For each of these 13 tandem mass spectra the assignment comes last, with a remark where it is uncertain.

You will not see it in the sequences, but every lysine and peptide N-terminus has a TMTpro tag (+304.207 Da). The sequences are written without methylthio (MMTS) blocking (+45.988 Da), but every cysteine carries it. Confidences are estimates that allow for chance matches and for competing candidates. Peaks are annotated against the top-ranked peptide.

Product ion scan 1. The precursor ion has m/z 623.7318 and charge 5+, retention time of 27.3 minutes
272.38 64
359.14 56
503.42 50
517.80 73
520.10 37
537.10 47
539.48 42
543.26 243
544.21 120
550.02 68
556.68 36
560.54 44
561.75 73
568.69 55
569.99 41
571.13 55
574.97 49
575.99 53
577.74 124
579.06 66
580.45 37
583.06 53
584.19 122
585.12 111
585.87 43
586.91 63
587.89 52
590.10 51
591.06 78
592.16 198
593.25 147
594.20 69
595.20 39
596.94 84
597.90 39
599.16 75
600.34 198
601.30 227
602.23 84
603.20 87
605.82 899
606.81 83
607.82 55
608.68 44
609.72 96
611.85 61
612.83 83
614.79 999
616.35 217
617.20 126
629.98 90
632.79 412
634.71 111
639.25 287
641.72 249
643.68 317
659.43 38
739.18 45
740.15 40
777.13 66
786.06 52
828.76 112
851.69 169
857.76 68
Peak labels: none
Best match: not identified

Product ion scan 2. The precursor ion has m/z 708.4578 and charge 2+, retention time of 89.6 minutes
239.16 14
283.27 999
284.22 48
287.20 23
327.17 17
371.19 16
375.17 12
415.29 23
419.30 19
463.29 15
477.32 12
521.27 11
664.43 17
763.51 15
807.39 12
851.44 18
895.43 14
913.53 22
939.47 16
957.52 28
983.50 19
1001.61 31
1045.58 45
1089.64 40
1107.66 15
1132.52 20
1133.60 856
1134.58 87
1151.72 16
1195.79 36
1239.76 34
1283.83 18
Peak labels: none
Best match: no peptide assigned

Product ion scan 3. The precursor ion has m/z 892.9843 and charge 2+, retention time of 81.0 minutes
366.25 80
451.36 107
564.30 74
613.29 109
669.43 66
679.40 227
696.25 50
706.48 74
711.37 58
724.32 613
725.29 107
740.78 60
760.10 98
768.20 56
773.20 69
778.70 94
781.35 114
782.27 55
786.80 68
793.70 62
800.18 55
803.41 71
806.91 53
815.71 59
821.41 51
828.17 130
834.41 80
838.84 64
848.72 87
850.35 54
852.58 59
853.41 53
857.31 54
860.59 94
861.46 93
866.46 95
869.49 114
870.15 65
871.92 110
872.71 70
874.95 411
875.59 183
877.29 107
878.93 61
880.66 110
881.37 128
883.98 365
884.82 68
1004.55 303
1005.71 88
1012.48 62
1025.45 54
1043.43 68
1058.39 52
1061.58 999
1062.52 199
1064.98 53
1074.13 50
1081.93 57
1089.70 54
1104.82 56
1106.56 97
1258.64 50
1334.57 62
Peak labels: none
Best match: not identified

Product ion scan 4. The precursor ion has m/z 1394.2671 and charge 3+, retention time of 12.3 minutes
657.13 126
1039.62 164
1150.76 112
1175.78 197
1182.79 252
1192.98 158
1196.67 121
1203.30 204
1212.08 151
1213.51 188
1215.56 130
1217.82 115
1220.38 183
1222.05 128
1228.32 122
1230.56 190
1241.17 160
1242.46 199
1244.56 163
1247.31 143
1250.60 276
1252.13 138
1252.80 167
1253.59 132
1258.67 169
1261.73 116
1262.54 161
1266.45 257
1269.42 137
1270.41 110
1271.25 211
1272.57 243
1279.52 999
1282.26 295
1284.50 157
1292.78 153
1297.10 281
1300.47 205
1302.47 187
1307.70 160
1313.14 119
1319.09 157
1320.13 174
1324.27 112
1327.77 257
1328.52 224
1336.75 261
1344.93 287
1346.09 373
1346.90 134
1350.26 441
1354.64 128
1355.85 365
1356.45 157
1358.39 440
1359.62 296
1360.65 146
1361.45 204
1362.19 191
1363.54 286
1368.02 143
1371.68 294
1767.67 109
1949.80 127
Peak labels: none
Best match: unknown

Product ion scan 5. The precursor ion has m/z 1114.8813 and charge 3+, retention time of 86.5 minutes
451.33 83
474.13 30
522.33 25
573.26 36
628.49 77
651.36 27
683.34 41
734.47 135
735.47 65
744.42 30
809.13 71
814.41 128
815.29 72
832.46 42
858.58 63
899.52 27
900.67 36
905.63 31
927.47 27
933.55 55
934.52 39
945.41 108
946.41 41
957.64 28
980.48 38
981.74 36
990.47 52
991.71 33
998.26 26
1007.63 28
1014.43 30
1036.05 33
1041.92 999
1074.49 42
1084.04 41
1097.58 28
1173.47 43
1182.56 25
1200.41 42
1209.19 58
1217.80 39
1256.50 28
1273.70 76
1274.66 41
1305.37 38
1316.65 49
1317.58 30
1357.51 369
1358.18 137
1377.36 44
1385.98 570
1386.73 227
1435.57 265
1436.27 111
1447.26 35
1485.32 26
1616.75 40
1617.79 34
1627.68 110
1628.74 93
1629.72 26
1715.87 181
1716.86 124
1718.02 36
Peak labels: none
Best match: not identified

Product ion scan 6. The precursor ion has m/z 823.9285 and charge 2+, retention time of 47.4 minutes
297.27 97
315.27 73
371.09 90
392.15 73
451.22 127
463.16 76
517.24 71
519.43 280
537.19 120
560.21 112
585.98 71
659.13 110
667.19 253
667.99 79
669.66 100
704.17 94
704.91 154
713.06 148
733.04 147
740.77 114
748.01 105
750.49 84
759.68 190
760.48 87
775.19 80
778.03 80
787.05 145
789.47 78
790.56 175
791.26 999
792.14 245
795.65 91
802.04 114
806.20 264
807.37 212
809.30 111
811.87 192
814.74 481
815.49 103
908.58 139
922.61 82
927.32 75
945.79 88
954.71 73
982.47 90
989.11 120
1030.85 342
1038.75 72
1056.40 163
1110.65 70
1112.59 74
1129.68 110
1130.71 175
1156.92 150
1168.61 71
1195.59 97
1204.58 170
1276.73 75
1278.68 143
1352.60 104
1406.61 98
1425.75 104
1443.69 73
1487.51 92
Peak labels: none
Best match: unidentified

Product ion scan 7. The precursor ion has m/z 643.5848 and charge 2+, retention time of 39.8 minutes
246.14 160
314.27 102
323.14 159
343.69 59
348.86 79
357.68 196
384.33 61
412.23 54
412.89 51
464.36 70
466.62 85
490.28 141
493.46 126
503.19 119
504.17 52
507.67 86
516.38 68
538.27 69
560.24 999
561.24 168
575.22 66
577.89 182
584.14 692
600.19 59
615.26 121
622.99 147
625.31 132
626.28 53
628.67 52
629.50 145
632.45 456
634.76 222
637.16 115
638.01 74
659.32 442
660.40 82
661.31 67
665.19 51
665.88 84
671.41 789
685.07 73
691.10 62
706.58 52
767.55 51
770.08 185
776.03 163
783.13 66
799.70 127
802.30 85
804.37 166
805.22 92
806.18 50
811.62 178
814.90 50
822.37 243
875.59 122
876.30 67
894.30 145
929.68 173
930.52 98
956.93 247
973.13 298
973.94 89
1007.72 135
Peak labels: none
Best match: unassigned

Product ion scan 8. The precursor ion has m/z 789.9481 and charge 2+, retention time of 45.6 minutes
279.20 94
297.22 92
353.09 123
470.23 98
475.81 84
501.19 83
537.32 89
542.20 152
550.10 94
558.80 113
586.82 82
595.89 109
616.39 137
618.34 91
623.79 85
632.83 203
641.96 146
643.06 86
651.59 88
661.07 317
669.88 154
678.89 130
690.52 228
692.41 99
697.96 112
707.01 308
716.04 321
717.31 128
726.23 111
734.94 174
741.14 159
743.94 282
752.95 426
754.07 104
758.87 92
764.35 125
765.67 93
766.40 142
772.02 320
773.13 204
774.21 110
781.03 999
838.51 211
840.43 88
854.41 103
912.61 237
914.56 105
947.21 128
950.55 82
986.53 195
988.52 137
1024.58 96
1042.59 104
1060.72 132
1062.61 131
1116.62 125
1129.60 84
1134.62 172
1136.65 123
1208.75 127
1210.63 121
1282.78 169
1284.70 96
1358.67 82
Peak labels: none
Best match: unknown

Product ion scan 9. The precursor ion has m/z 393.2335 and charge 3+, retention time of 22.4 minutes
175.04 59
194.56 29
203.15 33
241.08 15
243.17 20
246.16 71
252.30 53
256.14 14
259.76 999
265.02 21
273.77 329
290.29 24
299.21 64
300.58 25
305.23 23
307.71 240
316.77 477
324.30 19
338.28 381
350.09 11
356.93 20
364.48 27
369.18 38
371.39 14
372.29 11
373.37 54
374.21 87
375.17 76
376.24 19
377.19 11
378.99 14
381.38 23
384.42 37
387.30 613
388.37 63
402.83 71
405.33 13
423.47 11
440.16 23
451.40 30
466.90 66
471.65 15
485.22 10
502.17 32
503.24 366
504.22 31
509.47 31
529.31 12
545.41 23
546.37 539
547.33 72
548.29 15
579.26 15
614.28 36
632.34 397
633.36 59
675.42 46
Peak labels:
ion	m/z
y1 +R	175.04
y4 +QSI	503.24
y4²⁺	252.30
y5 +E	632.34
y5²⁺	316.77
y6²⁺ +L	373.37
b2 +QL	546.37
b2²⁺	273.77
b3 +E	675.42
b3²⁺	338.28
y5-H2O²⁺	307.71
p-H2O³⁺	387.30
y4 iso1	504.22
b2 iso1	547.33
y5 iso1	633.36
Best match: QLEQSIR 40%; alternatively QLEQSLR 40%; alternatively something unlisted 20%

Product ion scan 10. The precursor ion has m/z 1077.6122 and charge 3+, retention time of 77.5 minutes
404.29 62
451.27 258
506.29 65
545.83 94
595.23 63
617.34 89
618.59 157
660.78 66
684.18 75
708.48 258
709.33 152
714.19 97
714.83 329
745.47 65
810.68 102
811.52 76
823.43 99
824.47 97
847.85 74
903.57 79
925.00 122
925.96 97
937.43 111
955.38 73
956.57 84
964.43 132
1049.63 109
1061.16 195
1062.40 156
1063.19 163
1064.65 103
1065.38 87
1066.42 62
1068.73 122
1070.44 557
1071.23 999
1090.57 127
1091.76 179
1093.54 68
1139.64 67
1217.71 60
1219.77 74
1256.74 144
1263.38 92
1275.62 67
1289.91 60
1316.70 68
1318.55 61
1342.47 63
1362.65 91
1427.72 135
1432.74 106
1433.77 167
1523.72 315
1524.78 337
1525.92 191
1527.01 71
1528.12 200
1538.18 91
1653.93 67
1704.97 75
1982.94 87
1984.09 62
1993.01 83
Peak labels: none
Best match: no confident match

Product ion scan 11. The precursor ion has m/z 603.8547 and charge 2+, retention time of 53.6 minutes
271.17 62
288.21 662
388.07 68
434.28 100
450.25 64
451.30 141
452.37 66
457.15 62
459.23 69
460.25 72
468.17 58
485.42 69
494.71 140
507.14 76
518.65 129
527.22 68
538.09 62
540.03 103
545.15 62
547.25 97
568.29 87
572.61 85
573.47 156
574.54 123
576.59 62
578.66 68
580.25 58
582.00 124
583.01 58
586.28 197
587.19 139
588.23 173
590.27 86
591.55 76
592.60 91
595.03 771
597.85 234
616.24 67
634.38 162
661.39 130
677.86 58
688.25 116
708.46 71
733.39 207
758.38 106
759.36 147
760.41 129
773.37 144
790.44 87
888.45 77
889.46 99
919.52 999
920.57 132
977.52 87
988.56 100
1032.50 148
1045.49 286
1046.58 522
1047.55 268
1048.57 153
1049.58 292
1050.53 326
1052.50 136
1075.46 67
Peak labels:
ion	m/z
y2 +IR	288.21
y5 +VGE	573.47
y7 +SI	773.37
b1 +E	434.28
b3 +SI	634.38
b4 +V	733.39
b5 +G	790.44
b6 +E	919.52
b7 +I	1032.50
y2-NH3	271.17
y4-NH3	457.15
b3-H2O	616.24
p-H2O²⁺	595.03
b6 iso1	920.57
Best match: ESIVGEIR 70%; alternatively something unlisted 30%

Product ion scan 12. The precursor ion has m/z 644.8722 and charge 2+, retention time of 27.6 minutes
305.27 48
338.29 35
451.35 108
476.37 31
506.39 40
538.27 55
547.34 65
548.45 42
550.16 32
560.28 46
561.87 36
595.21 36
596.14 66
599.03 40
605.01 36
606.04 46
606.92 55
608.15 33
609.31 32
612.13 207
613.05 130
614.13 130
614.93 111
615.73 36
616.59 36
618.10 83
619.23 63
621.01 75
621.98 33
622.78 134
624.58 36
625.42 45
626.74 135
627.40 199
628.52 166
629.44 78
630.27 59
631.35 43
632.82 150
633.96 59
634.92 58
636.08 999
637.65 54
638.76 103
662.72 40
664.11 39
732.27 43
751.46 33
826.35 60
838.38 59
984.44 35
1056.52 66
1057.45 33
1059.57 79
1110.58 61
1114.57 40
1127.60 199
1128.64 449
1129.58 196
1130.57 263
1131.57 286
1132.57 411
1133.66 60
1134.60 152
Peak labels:
ion	m/z
y1 +K	451.35
y2 +S	538.27
y3 +S	625.42
y5 +SN	826.35
b5	751.46
b6 +S	838.38
p-H2O²⁺	636.08
Best match: GTSNSSK 55%; alternatively something unlisted 45%

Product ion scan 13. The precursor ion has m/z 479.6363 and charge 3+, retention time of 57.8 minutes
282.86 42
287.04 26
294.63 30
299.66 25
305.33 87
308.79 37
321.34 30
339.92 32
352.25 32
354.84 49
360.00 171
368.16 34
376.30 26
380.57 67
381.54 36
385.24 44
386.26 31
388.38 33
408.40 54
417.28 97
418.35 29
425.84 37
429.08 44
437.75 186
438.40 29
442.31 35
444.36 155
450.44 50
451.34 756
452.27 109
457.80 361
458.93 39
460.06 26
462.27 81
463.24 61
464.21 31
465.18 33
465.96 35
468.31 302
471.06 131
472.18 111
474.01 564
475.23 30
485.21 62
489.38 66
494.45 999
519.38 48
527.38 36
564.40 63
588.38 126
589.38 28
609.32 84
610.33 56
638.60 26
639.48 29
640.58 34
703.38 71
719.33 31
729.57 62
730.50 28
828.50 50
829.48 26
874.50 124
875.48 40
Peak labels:
ion	m/z
y3 +PLR	385.24
y5 +HS	609.32
y5²⁺	305.33
b2 +LT	519.38
b4 +PI	729.57
b5 +V	828.50
a3	588.38
p-H2O³⁺	474.01
b4 iso1	730.50
b5 iso1	829.48
Best match: LTPIVHSPLR 35%; alternatively something unlisted 65%

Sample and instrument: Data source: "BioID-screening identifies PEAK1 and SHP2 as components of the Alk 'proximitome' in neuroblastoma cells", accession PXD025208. The sample was sourced from Homo sapiens. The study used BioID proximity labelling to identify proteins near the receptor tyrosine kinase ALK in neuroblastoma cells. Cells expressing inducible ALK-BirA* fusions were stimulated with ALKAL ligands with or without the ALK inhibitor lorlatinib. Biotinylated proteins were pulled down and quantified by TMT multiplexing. Recorded for this sample: strain: neuroblastoma cell line expressing inducible ALK-BirA*; material: cells; extract: streptavidin pull-down of biotinylated proteins. Cleavage enzyme: trypsin. Instrument: Orbitrap Fusion Lumos (fragmentation by CID). Expect fragment mass errors of up to 0.5 m/z.